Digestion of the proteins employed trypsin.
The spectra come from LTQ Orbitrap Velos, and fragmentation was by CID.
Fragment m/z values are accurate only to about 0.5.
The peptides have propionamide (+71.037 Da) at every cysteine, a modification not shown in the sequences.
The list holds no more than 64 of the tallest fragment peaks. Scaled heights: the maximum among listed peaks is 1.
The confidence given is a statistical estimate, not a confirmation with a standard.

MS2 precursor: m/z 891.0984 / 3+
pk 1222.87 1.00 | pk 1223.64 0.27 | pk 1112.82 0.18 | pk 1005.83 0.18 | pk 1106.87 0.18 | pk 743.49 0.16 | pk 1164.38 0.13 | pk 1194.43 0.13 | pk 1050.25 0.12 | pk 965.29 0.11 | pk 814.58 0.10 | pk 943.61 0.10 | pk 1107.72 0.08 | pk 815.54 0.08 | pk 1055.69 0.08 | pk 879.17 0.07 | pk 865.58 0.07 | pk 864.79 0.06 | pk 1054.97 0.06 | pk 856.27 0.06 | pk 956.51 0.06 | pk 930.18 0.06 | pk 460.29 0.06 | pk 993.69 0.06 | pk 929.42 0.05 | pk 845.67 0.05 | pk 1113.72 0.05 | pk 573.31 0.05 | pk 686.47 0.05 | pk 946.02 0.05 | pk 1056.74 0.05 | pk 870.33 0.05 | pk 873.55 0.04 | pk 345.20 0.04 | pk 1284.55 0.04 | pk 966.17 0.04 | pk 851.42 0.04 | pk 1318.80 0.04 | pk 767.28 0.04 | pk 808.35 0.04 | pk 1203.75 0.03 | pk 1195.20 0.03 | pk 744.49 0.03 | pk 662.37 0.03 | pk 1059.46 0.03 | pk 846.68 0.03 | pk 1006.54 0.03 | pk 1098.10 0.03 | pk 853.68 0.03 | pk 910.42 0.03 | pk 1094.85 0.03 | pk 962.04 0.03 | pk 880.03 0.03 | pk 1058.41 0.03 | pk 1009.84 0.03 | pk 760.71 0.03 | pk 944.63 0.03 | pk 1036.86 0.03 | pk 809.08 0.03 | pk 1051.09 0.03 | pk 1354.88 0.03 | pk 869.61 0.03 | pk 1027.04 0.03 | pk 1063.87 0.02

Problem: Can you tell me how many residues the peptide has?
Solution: Residue count: 24.

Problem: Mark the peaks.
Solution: 1222.87 = y22^2+; 1112.82 = y20^2+; 1005.83 = y18^2+; 1106.87 = b20^2+; 743.49 = y7; 1164.38 = b21^2+; 1194.43 = y21^2+; 1050.25 = b19^2+; 965.29 = b17^2+; 814.58 = y8; 943.61 = y9; 460.29 = y4; 993.69 = b18^2+; 686.47 = y6; 1318.80 = y12; 1203.75 = y11; 744.49 = y7 M+1; 662.37 = b6; 962.04 = y17^2+; 944.63 = y9 M+1

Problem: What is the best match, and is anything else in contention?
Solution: NIGYDVSDDKFVDM(ox)LEAGIIDPTK [99%]